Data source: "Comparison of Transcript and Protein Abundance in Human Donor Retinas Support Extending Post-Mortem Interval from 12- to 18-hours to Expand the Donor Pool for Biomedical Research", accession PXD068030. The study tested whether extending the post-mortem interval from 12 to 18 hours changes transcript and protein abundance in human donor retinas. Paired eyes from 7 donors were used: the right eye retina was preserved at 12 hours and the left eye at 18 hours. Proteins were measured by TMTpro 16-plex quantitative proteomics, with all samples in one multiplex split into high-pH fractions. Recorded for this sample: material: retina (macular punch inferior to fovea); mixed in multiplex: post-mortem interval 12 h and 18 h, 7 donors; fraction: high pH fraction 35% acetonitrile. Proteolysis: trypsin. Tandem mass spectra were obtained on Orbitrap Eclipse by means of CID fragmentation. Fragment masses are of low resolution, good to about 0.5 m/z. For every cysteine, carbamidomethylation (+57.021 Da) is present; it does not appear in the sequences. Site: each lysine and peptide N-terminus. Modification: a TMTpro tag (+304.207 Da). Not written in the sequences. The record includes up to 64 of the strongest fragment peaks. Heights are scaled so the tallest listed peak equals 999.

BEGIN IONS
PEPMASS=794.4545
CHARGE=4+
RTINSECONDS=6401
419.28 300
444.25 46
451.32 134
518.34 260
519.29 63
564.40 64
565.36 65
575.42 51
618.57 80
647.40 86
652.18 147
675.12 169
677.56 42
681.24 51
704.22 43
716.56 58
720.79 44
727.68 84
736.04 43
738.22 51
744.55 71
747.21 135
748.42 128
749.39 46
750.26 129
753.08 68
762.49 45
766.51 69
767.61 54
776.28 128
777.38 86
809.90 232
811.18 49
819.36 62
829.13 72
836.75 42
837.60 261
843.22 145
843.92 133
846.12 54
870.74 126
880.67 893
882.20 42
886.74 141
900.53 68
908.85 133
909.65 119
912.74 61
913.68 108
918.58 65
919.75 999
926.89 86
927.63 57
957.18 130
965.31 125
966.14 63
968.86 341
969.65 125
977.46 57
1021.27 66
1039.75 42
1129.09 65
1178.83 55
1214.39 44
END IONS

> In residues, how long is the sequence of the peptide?
Length: 24 residues.

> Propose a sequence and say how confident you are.
VKLTVSGFLGELTSSEVATEVPFR, probability 0.99

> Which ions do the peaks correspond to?
968.86 -> b13-H2O^2; 419.28 -> y3; 518.34 -> y4; 870.74 -> b11^2; 647.40 -> y5; 900.53 -> y8-H2O; 1021.27 -> b14^2; 519.29 -> y4+i; 819.36 -> y7; 1178.83 -> b17^2; 1214.39 -> b18^2; 836.75 -> b2

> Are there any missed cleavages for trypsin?
No cut occurred after K2, so the count is 1.

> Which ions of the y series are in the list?
y3, y4, y5 and y7.

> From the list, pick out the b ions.
b2, b11, b14, b17 and b18.